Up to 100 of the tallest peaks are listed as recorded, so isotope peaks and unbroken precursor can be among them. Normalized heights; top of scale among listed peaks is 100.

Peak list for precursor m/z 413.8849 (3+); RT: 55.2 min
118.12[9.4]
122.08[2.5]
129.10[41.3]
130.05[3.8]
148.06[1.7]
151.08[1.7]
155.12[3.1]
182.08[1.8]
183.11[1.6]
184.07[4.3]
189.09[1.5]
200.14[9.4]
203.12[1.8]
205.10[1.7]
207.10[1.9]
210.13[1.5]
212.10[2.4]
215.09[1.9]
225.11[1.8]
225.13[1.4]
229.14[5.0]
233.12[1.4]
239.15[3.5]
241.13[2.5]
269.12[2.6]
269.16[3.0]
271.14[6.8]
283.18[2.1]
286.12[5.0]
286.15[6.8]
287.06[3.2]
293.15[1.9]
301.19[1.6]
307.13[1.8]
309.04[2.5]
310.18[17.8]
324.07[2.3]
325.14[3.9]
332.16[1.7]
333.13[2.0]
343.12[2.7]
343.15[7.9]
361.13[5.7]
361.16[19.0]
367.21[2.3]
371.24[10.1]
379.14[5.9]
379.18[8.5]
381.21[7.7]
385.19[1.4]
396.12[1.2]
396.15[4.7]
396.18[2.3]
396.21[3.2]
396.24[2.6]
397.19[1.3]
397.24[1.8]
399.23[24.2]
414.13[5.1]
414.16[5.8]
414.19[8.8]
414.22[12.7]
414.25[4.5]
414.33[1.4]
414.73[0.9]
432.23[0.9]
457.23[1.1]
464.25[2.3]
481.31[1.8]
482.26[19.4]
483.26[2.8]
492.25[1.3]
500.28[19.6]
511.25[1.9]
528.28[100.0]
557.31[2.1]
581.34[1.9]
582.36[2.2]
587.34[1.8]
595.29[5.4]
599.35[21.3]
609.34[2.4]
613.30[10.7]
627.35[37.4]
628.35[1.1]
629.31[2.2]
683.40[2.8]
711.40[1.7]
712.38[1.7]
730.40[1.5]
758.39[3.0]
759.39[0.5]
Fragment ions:
182.08,y1 +Y
310.18,y2 +K
381.21,y3 +A
482.26,y4 +T
613.30,y5 +M
286.15,b2 +RE
399.23,b3 +L
528.28,b4 +E
627.35,b5 +V
758.39,b6 +M
293.15,y2-NH3
464.25,y4-H2O
233.12,y4-NH3 2+
595.29,y5-H2O
269.12,b2-NH3
511.25,b4-NH3
609.34,b5-H2O
371.24,a3
500.28,a4
599.35,a5
200.14,internal AK
283.18,internal TAK-H2O
301.19,internal TAK
432.23,internal MTAK
628.35,b5 isotope
759.39,b6 isotope
First choice: RELEVMTAKY
Confidence: firm
Modifications: none
Chemical formula: C54H90N14O17S
Calculated monoisotopic mass: 1238.6329 Da
Precursor mass error: -0.0 ppm
Cleavages seen: 8 of 9
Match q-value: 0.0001
Protein's organism: Homo sapiens
Observed mass: 1238.633 Da
Order taken from the database: R1-E2

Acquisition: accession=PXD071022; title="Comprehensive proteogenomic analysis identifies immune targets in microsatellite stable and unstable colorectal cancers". Sample source (organism): Homo sapiens. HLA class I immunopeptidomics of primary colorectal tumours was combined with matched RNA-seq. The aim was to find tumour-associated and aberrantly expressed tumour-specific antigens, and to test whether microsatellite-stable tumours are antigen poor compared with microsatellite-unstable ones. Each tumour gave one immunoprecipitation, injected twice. The workflow contained no protease digestion step. MS instrument: Orbitrap Ascend.